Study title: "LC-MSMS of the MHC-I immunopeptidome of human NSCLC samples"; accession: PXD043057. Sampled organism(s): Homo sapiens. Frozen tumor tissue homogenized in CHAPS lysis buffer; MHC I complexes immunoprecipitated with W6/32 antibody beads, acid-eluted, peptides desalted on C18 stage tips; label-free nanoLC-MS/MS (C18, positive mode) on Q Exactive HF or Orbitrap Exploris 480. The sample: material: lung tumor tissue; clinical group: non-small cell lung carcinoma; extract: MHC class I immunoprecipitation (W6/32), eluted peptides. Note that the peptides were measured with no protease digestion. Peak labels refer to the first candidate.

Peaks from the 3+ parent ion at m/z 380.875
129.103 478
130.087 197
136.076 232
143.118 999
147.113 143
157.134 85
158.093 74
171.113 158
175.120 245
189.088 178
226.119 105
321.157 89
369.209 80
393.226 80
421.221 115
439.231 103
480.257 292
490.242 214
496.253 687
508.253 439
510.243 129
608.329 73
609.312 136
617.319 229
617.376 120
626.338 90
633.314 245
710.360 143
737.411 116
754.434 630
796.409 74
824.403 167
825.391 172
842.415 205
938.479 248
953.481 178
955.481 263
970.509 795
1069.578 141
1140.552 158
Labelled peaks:
129.103,y1-H2O
130.087,y1-NH3
143.118,a2
147.113,y1
171.113,b2
369.209,y6-NH3^2
510.243,internal SEHR
617.376,y5
737.411,y6-NH3
754.434,y6
953.481,y8-NH3
970.509,y8
1069.578,y9
Rank 1: AVSEHRLSNK (99%)
PTMs: none
Matched intensity: 45%
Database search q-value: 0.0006
From protein: Prostate tumor-overexpressed gene 1 protein (PTOV1, Q86YD1)
Position in protein: 82-91
Organism: Homo sapiens
Precursor neutral mass: 1139.603 Da
Probable co-eluting peptide: RTYSHGTYR (3+, m/z 380.86): y1 175.120, b3 421.221, y3 439.231, y4 496.253, b4 508.253, y5 633.314